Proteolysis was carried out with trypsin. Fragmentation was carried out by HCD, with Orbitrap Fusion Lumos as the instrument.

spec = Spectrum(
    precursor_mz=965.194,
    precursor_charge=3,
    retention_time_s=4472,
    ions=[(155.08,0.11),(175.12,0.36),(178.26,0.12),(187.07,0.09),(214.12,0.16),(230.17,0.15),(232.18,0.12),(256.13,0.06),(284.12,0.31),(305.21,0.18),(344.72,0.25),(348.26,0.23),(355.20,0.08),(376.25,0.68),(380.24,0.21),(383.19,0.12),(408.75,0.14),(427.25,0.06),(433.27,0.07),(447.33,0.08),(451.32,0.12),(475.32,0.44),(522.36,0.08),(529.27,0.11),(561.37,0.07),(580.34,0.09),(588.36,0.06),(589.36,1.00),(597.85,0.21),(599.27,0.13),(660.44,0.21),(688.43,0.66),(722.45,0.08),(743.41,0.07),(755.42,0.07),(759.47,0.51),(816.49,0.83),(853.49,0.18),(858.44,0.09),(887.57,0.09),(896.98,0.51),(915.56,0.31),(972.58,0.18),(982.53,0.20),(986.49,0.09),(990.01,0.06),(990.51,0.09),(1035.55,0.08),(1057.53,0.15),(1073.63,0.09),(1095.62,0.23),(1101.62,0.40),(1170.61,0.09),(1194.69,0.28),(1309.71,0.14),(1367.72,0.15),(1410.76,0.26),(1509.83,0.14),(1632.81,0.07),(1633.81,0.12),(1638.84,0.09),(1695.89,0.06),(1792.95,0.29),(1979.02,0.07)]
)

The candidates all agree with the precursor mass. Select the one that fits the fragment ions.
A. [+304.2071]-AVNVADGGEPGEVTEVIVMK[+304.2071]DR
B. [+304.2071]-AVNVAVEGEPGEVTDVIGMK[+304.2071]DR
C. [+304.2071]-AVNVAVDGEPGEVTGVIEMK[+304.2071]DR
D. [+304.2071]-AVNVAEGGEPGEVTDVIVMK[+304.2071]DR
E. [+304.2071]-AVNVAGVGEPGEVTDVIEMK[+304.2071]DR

(E)

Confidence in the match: very strong, 99%
Annotation: internal PG (155.08), y1 (175.12), internal GE (187.07), internal VN (214.12), internal GEP (284.12), cleaved tag (305.21), a1 (348.26), b1 (376.25), internal VGEP (383.19), y4²⁺ (427.25), a2 (447.33), b2 (475.32), a3 (561.37), b3 (589.36), y7²⁺ (597.85), internal PGEVTD (599.27), a4 (660.44), b4 (688.43), y3 (722.45), y10²⁺ (755.42), b5 (759.47), b6 (816.49), y4 (853.49), a7 (887.57), y13²⁺ (896.98), b7 (915.56), b8 (972.58), y5 (982.53), y15²⁺ (990.01), y15²⁺+i (990.51), a9 (1073.63), y6 (1095.62), b9 (1101.62), y7 (1194.69), y8 (1309.71), b12-NH3 (1367.72), y9 (1410.76), y10 (1509.83), y12 (1695.89), y13 (1792.95), y15 (1979.02)